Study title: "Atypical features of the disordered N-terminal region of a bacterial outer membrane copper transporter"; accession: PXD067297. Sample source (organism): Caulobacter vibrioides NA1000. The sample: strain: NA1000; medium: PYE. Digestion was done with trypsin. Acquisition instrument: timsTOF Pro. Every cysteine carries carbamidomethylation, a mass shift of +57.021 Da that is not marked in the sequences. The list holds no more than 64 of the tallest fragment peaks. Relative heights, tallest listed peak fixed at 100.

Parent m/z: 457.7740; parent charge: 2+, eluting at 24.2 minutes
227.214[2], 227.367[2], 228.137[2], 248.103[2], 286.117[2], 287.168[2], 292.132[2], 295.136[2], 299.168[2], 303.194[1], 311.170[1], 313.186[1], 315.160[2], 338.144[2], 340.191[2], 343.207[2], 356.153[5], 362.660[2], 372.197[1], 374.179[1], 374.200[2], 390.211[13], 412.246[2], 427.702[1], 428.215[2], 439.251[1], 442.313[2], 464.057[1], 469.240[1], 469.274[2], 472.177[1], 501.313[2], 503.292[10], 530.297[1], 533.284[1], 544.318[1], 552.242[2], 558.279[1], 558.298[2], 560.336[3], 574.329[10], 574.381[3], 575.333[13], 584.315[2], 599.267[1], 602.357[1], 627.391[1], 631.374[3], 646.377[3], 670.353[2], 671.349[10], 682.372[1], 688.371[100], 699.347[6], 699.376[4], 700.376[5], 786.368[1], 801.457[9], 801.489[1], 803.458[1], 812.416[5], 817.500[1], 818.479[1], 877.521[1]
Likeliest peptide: LINALQSR (almost certain, 99%)
Formula: C39H71N13O12 | Calculated monoisotopic mass: 913.5345 Da | Precursor mass error: -1.2 ppm | Share of listed intensity explained: 55% | Bonds covered: 5 of 7 | Taxon: Caulobacter vibrioides | Neutral mass: 913.533 Da | Cleavage: one end was not made by the enzyme | Stretches of unproven order: Q6-R8
Peak assignments:
y3: 390.21
y4: 503.29
y5: 574.33
y6: 688.37
y7: 801.46
y3-H2O: 372.20
y6-NH3: 671.35
ALQ internal: 313.19